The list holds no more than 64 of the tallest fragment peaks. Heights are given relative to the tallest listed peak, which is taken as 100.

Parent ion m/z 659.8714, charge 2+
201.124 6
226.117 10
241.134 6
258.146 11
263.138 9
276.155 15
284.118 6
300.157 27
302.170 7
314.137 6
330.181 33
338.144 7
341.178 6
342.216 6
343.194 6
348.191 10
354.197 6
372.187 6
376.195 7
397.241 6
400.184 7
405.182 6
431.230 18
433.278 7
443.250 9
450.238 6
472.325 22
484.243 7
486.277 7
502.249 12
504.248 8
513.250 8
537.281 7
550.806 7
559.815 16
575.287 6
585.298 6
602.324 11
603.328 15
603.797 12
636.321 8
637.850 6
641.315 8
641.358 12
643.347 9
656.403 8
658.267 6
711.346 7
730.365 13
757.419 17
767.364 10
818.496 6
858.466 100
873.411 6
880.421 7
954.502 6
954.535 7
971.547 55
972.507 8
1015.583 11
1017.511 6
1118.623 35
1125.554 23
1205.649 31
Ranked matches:
1. LSFLTVRPEEK [very strong]
Modifications: none
Elemental formula: C60H99N15O18
Calculated monoisotopic mass: 1317.7293 Da
Mass error: -0.8 ppm
Cleavages seen: 7 of 10
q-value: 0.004
Precursor neutral mass: 1317.728 Da
Fragment annotation: {"b2": 201.12, "y2-H2O": 258.15, "y2": 276.16, "b3-H2O": 330.18, "b3": 348.19, "y4-H2O": 484.24, "y8++": 486.28, "y4": 502.25, "y9-H2O++": 550.81, "y9++": 559.82, "y10++": 603.33, "y5-NH3": 641.32, "y6": 757.42, "y7": 858.47, "y8-NH3": 954.54, "y8": 971.55, "y9": 1118.62, "y10": 1205.65}

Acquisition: Sampled organism(s): Arabidopsis thaliana. GS-tagged KNL2 was affinity-purified on IgG magnetic beads from PSB-D cell extracts, separated by SDS-PAGE, and the gel lanes were sliced and digested in-gel with trypsin. Peptides were run on a C18 nanoLC coupled to a maXis plus UHR-QTOF with DDA and CID. Digestion was done with trypsin. Instrument | maXis.